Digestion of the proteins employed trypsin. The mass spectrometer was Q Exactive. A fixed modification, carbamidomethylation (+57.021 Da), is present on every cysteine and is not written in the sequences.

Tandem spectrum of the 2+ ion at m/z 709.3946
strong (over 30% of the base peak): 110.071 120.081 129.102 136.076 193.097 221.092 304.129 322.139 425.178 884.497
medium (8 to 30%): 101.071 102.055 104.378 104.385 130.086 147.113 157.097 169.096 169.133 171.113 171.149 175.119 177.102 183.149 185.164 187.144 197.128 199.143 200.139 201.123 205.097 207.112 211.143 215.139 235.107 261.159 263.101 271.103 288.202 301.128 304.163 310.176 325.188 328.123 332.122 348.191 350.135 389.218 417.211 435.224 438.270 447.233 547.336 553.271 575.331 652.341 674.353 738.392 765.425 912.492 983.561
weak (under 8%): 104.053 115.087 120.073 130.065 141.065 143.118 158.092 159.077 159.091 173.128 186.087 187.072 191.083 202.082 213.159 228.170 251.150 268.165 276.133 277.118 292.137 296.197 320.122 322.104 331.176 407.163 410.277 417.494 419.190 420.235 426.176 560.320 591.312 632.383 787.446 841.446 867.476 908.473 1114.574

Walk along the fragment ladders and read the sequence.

The neutral mass is 1416.775 Da for the 2+ precursor at m/z 709.3946.

The y-ion series, read from the C-terminus, with a start of 19.018 (water plus a proton):
y1 147.113: +128.095 = K
y2 310.176: +163.063 = Y
y3 447.233: +137.057 = H
y4 560.320: +113.087 = L/I
y5 674.353: +114.033 = N
y6 787.446: +113.093 = L/I
y7 884.497: +97.051 = P
y8 983.561: +99.064 = V
What is left from the last y ion to MH+: 434.22 = unidentified residues

Series: b; read from: N-terminus; start: a proton (1.007):
b2 221.092: +220.085 = possibly G + Y (order not shown)
b3 322.139: +101.047 = T
b4 435.224: +113.085 = L/I

Partial sequence: (220.085 Da)TLVPLNLHYK. Leu and Ile weigh the same, so both are written L.

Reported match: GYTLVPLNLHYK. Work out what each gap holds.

220.085 Da is GY, whose residues add up to 220.085.
The peptide's calculated mass is 1416.777 Da.

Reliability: 99%
Marked peaks:
304.13	b3-18
884.50	y7
136.08	immonium Y
322.14	b3
129.10	y1-18
193.10	a2
110.07	immonium H
221.09	b2
417.21	b4-18
447.23	y3
325.19	internal-PLN
575.33	internal-PLNLH
738.39	internal-PLNLHY
983.56	y8
435.22	b4
147.11	y1
130.09	y1-17
674.35	y5
310.18	y2
438.27	internal-PLNL
867.48	y7-17
787.45	y6
560.32	y4
841.45	b8-17